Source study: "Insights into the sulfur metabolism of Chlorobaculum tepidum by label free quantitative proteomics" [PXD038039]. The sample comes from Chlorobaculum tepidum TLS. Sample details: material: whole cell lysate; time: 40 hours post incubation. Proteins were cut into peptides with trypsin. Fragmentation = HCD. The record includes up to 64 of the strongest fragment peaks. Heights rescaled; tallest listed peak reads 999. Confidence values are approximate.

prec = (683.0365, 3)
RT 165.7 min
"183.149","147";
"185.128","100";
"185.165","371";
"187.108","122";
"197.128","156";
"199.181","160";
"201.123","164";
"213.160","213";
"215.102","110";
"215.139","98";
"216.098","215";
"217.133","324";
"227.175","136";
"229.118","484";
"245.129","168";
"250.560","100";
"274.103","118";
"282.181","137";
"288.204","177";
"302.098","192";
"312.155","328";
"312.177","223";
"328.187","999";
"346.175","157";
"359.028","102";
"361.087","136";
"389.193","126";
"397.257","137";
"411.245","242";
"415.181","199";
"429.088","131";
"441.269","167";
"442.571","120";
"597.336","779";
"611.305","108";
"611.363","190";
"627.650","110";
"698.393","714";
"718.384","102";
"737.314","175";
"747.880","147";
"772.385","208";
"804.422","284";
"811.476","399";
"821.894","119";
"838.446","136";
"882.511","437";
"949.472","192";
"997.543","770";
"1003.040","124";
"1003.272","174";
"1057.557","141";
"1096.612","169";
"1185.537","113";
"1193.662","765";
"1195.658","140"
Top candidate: LDVLLNGEPVDALSSIVHR 90%
Mods: none
Formula: C90H151N25O29
Mass error: -11.4 ppm
Share of listed intensity explained: 62%
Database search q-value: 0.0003
Protein: Elongation factor 4 (lepA, Q8KCH0)
Protein's organism: Chlorobaculum tepidum
Precursor neutral mass: 2046.088 Da
Residues whose order the peaks leave open: L1-D2, L5-E8, S15-I16, H18-R19
Identified fragments:
"183.149","147" = none;
"185.128","100" = int. AL;
"185.165","371" = int. VL-CO;
"187.108","122" = int. DV-CO;
"197.128","156" = int. PV;
"199.181","160" = int. LL-CO;
"201.123","164" = a2;
"213.160","213" = int. VL;
"215.102","110" = int. DV;
"215.139","98" = none;
"216.098","215" = none;
"217.133","324" = none;
"227.175","136" = int. LL;
"229.118","484" = b2;
"245.129","168" = none;
"250.560","100" = none;
"274.103","118" = none;
"282.181","137" = none;
"288.204","177" = none;
"302.098","192" = none;
"312.155","328" = int. PVD;
"312.177","223" = y2;
"328.187","999" = b3;
"346.175","157" = none;
"359.028","102" = none;
"361.087","136" = none;
"389.193","126" = none;
"397.257","137" = none;
"411.245","242" = y3;
"415.181","199" = none;
"429.088","131" = none;
"441.269","167" = b4;
"442.571","120" = none;
"597.336","779" = y11^2;
"611.305","108" = none;
"611.363","190" = y5;
"627.650","110" = none;
"698.393","714" = y6;
"718.384","102" = none;
"737.314","175" = none;
"747.880","147" = none;
"772.385","208" = none;
"804.422","284" = none;
"811.476","399" = y7;
"821.894","119" = none;
"838.446","136" = none;
"882.511","437" = y8;
"949.472","192" = none;
"997.543","770" = y9;
"1003.040","124" = none;
"1003.272","174" = none;
"1057.557","141" = none;
"1096.612","169" = y10;
"1185.537","113" = none;
"1193.662","765" = y11;
"1195.658","140" = none